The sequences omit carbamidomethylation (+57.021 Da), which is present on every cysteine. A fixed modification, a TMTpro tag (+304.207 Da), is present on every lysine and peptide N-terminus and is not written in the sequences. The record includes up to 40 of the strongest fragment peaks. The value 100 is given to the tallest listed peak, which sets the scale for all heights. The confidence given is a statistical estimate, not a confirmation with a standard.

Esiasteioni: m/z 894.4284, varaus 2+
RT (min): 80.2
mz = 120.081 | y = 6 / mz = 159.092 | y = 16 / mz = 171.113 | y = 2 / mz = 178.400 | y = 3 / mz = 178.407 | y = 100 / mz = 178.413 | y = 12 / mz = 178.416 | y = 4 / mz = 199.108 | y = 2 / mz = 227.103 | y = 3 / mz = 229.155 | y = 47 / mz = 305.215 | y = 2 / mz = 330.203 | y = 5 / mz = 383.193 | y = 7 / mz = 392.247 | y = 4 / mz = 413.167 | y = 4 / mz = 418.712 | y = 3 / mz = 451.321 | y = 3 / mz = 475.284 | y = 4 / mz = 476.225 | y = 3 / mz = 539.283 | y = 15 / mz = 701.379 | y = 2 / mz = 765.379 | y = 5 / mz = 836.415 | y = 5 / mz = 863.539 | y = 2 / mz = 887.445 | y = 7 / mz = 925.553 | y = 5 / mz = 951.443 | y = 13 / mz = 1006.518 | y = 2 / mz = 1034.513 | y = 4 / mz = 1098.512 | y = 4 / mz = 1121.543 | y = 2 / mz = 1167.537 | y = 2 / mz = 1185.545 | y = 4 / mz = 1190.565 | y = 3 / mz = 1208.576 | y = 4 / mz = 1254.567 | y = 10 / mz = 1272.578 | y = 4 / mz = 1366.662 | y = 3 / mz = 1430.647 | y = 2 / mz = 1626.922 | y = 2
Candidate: SM(ox)PEADFSSWTPL - very strong
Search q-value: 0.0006 | From protein: Dihydropteridine reductase (QDPR, P09417) | Species: Homo sapiens | Measured neutral mass: 1786.842 Da | Termini: one end was not made by the enzyme | Order not shown by the fragments: P3-E4, P12-L13
Fragment ions: 229.155: y2+, 330.203: y3+, 392.247: b1+, 539.283: b2+, 765.379: b4+, 836.415: b5+, 951.443: b6+, 1098.512: b7+, 1185.545: b8+, 1272.578: b9+, 475.284: b2-CH4SO+, 701.379: b4-CH4SO+, 887.445: b6-CH4SO+, 1034.513: b7-CH4SO+, 1121.543: b8-CH4SO+, 1167.537: b8-H2O+, 1208.576: b9-CH4SO+, 1254.567: b9-H2O+, 171.113: int(TP-CO), 199.108: int(TP), 227.103: int(PE), 413.167: int(PEAD), 120.081: imm F, 159.092: imm W, 305.215: tag ion

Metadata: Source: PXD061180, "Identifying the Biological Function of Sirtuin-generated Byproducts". Species sampled: Homo sapiens. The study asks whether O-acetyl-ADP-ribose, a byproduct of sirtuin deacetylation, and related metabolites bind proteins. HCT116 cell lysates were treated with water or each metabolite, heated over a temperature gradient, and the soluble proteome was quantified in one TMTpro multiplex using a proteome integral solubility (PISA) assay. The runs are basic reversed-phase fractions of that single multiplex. Sample details: strain: HCT116; material: cell lysate; extract: soluble fraction after 48-58 °C heat gradient; multiplexed treatments: water control, O-acetyl-ADP-ribose, ADP-ribose, nicotinamide, NAD, AMP (1 mM each). The digesting enzyme was trypsin. Recorded with HCD fragmentation (instrument: Orbitrap Fusion Lumos).